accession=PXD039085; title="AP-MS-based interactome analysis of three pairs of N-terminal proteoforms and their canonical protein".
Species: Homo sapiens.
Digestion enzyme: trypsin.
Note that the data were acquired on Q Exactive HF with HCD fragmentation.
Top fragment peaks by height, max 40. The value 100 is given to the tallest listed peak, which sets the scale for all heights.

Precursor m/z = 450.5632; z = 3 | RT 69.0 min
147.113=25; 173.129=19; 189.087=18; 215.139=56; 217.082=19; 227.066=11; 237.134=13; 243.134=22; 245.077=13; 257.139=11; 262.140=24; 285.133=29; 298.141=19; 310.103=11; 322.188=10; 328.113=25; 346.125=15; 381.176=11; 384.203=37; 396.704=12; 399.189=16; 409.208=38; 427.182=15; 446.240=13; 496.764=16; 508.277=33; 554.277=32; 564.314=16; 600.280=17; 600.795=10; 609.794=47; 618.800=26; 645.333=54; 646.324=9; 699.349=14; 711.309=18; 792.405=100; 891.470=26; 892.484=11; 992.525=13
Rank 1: IEDTVFHVFDK - almost certain
Formula: C63H92N14O19 | Error: +1.1 ppm | Intensity explained: 79% | Cleavages seen: 10 of 10 | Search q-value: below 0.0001 | Source protein: Exosome complex exonuclease RRP44 (DIS3, Q9Y2L1) | Observed mass: 1348.668 Da | Order not shown by the fragments: none
Marked peaks: 147.11 -> y1, 189.09 -> int DT-28, 215.14 -> a2, 217.08 -> int DT, 227.07 -> int ED-18, 237.13 -> int HV, 243.13 -> b2, 245.08 -> int ED, 257.14 -> int FH-28, 262.14 -> y2, 285.13 -> int FH, 328.11 -> int EDT-18, 346.13 -> int EDT, 384.20 -> int VFH, 396.70 -> y6(2+), 409.21 -> y3, 446.24 -> y7(2+), 496.76 -> y8(2+), 508.28 -> y4, 554.28 -> y9(2+), 609.79 -> y10-18(2+), 618.80 -> y10(2+), 645.33 -> y5, 792.41 -> y6, 891.47 -> y7, 992.53 -> y8